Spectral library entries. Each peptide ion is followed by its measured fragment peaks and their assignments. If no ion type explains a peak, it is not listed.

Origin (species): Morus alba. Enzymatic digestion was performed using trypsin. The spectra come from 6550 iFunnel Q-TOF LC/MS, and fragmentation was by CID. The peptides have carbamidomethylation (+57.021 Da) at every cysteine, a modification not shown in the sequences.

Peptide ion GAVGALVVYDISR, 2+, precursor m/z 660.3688
72.080,100 [immonium V] 101.069,20 [a2] 171.110,20 [AV internal] 199.143,27 [VV internal] 228.131,23 [b3]
262.152,28 [y2] 328.194,34 [a5] 356.188,27 [b5] 441.278,19 [a6] 469.274,53 [b6]
490.256,22 [y4] 568.339,21 [b7] 653.318,40 [y5] 752.393,65 [y6] 851.461,94 [y7]
964.544,29 [y8] 1092.609,39 [y10]
Confidence in the match: high, 99%

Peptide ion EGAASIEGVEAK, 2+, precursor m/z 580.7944
84.043,49 [immonium E-H2O] 147.111,52 [y1] 169.060,46 [b2-H2O] 187.072,62 [b2] 200.100,27 [GAA internal]
218.147,41 [y2] 230.111,21 [a3] 240.097,34 [b3-H2O] 258.107,27 [b3] 311.135,87 [b4-H2O]
329.142,30 [b4] 330.164,31 [y3-NH3] 347.192,41 [y3] 398.162,45 [b5-H2O] 503.276,58 [y5]
529.256,41 [b6] 614.317,34 [y6-H2O] 632.321,65 [y6] 745.409,53 [y7] 814.438,25 [y8-H2O]
832.439,100 [y8] 903.479,68 [y9]
Confidence in the match: high, 99%

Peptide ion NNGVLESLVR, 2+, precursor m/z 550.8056
72.080,27 [immonium V] 86.099,23 [immonium L/I] 175.116,33 [y1] 229.092,100 [b2] 286.114,71 [b3]
368.156,16 [b4-NH3] 541.791,16 [prec-H2O++] 542.291,17 [prec-NH3++] 585.329,16 [y5-H2O] 603.349,39 [y5]
716.433,76 [y6] 872.513,17 [y8]
Confidence in the match: high, 99%

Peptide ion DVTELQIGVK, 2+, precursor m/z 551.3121
72.079,13 [immonium V] 74.060,5 [immonium T] 84.081,3 [immonium K-NH3] 88.038,6 [a1] 130.085,7 [y1-NH3]
187.108,100 [a2] 215.101,50 [b2] 231.096,5 [TE internal] 298.140,4 [b3-H2O] 303.200,8 [y3]
316.152,16 [b3] 416.281,12 [y4] 427.184,7 [b4-H2O] 435.254,4 [y8-H2O++] 444.265,28 [y8++]
542.308,27 [prec-H2O++] 544.337,8 [y5] 558.266,6 [b5] 657.427,18 [y6] 786.462,19 [y7]
887.520,76 [y8]
Confidence in the match: high, 99%